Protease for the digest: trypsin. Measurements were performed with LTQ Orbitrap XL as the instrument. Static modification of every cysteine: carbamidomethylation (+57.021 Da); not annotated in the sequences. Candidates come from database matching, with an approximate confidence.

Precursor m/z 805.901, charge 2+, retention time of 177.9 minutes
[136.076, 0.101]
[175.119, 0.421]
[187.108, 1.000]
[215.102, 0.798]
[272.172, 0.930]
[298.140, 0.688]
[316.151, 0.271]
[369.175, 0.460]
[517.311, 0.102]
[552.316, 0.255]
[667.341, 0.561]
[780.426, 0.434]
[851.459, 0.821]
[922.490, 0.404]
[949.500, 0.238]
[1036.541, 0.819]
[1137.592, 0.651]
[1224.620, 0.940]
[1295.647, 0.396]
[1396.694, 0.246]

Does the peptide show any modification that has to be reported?
No, none.

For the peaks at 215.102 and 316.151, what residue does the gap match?
For a gap of 101.049, the match is threonine (T), with residue mass 101.048.

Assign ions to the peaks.
y1 +R = 175.119 | y4 +YLT = 552.316 | y5 +D = 667.341 | y6 +L = 780.426 | y7 +A = 851.459 | y8 +A = 922.490 | y9 +N = 1036.541 | y10 +T = 1137.592 | y11 +S = 1224.620 | y12 +A = 1295.647 | y13 +T = 1396.694 | b2 +DV = 215.102 | b3 +T = 316.151 | b3-H2O = 298.140 | b4-H2O = 369.175 | a2 = 187.108 | imm Y = 136.076

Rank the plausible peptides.
DVTASTNAALDYLTR
ID confidence: 99%

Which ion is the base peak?
At m/z 187.108 the ion is a2, which denotes the first 2 residues (DV), charge 1+, minus CO.

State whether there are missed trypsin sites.
It has none.